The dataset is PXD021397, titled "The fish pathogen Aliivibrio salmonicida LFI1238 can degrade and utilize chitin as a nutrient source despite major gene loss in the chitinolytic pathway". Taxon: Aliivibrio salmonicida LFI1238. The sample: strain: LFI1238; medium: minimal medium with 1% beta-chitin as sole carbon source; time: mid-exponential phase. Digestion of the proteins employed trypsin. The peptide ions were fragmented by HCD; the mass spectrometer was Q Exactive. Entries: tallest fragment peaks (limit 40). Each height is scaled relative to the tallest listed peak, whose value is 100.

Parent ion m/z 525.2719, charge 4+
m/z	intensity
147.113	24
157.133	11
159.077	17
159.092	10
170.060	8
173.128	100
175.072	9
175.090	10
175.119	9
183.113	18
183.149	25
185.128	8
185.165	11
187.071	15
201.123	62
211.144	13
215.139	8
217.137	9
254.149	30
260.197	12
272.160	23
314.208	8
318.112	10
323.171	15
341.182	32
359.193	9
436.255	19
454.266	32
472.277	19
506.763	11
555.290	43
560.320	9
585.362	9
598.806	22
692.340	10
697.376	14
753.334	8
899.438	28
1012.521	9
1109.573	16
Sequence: SLISALMADSPLSDHNWLK, near certain
Modified residues: none | Calculated mass: 2097.0565 Da | Mass error: +1.0 ppm | Backbone bonds with an ion: 12 of 18 | Protein's organism: Aliivibrio salmonicida | Observed mass: 2097.058 Da
Ion assignments: 147.113 -> y1+, 260.197 -> y2+, 560.320 -> y4+, 697.376 -> y5+, 899.438 -> y7+, 1012.521 -> y8+, 506.763 -> y8++, 1109.573 -> y9+, 555.290 -> y9++, 598.806 -> y10++, 201.123 -> b2+, 314.208 -> b3+, 472.277 -> b5+, 585.362 -> b6+, 183.113 -> b2-H2O+, 454.266 -> b5-H2O+, 173.128 -> a2+, 157.133 -> int AL-CO, 159.077 -> int SA, 183.149 -> int PL-CO, 185.128 -> int AL, 187.071 -> int AD, 211.144 -> int PL, 254.149 -> int ISA-H2O, 272.160 -> int ISA, 318.112 -> int MAD, 159.092 -> imm. W